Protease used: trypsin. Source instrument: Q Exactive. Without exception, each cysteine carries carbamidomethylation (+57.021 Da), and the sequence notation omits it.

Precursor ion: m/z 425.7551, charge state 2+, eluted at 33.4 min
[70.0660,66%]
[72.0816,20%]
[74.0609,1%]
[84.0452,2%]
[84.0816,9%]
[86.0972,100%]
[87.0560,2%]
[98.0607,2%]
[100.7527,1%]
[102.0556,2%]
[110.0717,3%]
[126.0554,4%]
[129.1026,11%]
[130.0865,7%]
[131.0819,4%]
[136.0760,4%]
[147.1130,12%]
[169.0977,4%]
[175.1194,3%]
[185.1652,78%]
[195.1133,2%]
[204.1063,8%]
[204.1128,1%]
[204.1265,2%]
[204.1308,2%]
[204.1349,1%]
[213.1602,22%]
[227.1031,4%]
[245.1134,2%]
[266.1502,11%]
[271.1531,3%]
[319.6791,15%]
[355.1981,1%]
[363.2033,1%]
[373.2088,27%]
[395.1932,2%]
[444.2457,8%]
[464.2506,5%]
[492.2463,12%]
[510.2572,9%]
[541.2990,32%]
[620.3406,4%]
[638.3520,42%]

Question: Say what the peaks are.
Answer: y1 +K = 147.1130, y3 +PE = 373.2088, y4 +A = 444.2457, y5 +P = 541.2990, y5^2 = 271.1531, y6 +P = 638.3520, y6^2 = 319.6791, b2 +IV = 213.1602, y1-H2O = 129.1026, y1-NH3 = 130.0865, y3-H2O = 355.1981, y6-H2O = 620.3406, a2 = 185.1652, int(PA) = 169.0977, int(PP) = 195.1133, int(PE) = 227.1031, int(PPA) = 266.1502, int(PPAP) = 363.2033, int(PAPE) = 395.1932, int(PPAPE) = 492.2463, immonium P = 70.0660, immonium V = 72.0816, immonium E-H2O = 84.0452, immonium K-NH3 = 84.0816, immonium L/I = 86.0972, immonium E = 102.0556

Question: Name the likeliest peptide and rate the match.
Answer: IVPPAPEK, probability 0.99

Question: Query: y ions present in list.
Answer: y1, y3, y4, y5 and y6.

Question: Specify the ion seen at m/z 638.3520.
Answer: mz=638.3520; ion=y6; description=the last 6 residues (PPAPEK), charge 1+